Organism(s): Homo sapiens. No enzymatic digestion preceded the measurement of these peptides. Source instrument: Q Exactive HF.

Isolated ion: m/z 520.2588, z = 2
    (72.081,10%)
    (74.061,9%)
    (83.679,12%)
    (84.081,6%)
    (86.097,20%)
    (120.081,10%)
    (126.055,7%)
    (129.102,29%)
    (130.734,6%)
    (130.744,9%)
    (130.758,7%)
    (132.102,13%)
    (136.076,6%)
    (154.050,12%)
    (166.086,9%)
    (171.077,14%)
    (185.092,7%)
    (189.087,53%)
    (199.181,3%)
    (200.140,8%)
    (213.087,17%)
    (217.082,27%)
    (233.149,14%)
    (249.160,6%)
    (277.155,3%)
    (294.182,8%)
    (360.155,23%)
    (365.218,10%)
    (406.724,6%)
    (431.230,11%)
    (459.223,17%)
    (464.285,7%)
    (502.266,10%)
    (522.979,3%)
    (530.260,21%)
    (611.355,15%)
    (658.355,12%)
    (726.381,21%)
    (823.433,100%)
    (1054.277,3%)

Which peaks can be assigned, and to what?
72.08	imm. V
84.08	imm. K-NH3
120.08	imm. F
166.09	y1
185.09	int PD-CO
189.09	a2
200.14	int AK
213.09	int PD
217.08	b2
277.16	y2-NH3
294.18	y2
360.16	int PDF
365.22	y3
459.22	int PDFV
464.29	y4
530.26	int PDFVA
611.36	y5
658.36	int PDFVAK
726.38	y6
823.43	y7

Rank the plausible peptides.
{"SEPDFVAKF": 0.99}

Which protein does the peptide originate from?
Uncharacterized protein C14orf119 (C14orf119, Q9NWQ9), residues 121 to 129.

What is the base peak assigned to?
Peak at m/z 823.433, assigned y7: the last 7 residues (PDFVAKF), charge 1+.

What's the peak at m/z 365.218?
The m/z 365.218 peak is y3, meaning the last 3 residues (AKF), charge 1+.